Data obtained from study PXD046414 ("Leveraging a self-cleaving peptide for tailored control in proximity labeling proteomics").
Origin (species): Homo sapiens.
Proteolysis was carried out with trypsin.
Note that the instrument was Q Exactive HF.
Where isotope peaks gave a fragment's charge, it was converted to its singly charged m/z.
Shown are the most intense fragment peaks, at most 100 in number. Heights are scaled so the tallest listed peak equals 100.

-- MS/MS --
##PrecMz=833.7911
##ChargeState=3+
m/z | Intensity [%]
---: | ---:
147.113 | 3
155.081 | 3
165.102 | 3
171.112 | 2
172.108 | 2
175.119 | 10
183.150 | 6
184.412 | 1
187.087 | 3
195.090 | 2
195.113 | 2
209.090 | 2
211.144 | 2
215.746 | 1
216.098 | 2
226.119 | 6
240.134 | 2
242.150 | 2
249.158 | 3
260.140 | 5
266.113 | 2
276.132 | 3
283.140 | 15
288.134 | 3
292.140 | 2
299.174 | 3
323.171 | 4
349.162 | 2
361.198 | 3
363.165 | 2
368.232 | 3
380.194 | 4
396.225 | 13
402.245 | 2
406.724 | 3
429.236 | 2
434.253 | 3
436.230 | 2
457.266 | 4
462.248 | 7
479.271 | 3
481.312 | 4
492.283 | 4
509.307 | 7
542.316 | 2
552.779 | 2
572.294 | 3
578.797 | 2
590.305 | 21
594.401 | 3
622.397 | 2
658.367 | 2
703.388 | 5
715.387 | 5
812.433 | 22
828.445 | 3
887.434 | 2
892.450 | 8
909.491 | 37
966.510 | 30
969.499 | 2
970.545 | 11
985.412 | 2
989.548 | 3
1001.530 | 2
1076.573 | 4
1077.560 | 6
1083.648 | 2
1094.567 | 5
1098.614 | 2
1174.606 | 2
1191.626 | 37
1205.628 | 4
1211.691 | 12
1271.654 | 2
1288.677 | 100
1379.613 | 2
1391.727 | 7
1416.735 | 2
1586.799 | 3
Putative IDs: {"LPGQLLPGHGLQPPQGPPGGQAGGLR": "99%"}
Modifications: none
Molecular formula: C111H179N35O31
Calculated mass: 2498.3506 Da
Precursor mass error: +0.3 ppm
Protein's organism: Homo sapiens
Order taken from the database: L1-P2, G3-Q4, P7-H9, G20-A22, G23-L25
Annotated peaks: 175.12 [y1] | 402.25 [y4] | 658.37 [y7] | 715.39 [y8] | 812.43 [y9] | 406.72 [y9^2] | 909.49 [y10] | 966.51 [y11] | 1094.57 [y12] | 1191.63 [y13] | 1288.68 [y14] | 1416.74 [y15] | 211.14 [b2] | 396.23 [b4] | 509.31 [b5] | 622.40 [b6] | 457.27 [b9^2] | 970.55 [b10] | 1083.65 [b11] | 542.32 [b11^2] | 1211.69 [b12] | 892.45 [y10-NH3] | 1077.56 [y12-NH3] | 1174.61 [y13-NH3] | 1271.65 [y14-NH3] | 492.28 [b5-NH3] | 183.15 [a2] | 368.23 [a4] | 481.31 [a5] | 594.40 [a6] | 155.08 [PG internal] | 171.11 [GL internal] | 195.09 [GH internal] | 195.11 [PP internal] | 226.12 [QP internal] | 242.15 [QL internal] | 283.14 [PGQ internal] | 292.14 [PGH internal] | 299.17 [GQL internal] | 323.17 [QPP internal] | 349.16 [PGHG internal] | 380.19 [PPQG internal] | 436.23 [HGLQ internal] | 462.25 [PGHGL internal] | 590.31 [PGHGLQ internal]